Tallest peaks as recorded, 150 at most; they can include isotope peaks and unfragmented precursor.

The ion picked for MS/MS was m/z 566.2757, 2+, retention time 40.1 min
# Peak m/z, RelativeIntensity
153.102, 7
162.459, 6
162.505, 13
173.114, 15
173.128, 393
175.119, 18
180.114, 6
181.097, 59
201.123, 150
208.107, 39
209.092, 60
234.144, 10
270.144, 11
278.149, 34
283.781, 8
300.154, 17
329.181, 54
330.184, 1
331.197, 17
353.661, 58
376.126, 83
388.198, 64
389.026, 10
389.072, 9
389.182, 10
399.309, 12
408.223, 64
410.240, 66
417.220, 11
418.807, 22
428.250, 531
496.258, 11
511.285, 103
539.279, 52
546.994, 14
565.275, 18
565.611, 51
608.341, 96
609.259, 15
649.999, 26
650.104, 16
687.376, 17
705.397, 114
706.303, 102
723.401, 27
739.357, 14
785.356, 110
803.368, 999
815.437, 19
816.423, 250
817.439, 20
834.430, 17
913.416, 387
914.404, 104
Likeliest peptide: SIQPPT[+79.9663]PPSK
Confidence in the match: 0.99
Mods: phosphorylation on T6 | Calculated monoisotopic mass: 1130.5373 Da | Mass error: -0.4 ppm | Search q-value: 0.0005 | Protein: Pleckstrin homology domain-containing family O member 2-like (LOC113105660, A0A6P6PQQ8) | Measured neutral mass: 1130.537 Da | Order taken from the database: S1-I2, S9-K10
Assigned peaks:
- 173.128: a2+
- 201.123: b2+
- 234.144: y2+
- 329.181: b3+
- 330.184: b3+ isotope
- 331.197: y3+
- 353.661: y6++
- 376.126: int PPT[+79.9663]
- 408.223: b4-H2O+
- 410.240: y4-H2O+
- 428.250: y4+
- 511.285: y5-H3PO4+
- 608.341: y6-H3PO4+
- 609.259: y5+
- 705.397: y7-H3PO4+
- 785.356: y7-H2O+
- 803.368: y7+
- 913.416: y8-H2O+
- 914.404: y8-NH3+

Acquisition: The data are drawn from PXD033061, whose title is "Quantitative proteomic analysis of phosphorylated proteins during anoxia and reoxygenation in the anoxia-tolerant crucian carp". Sampled organism(s): Carassius carassius. Sample conditions: material: brain; extract: phosphopeptides (TiO2 enrichment). Digestion of the proteins employed trypsin. Instrument used: Q Exactive.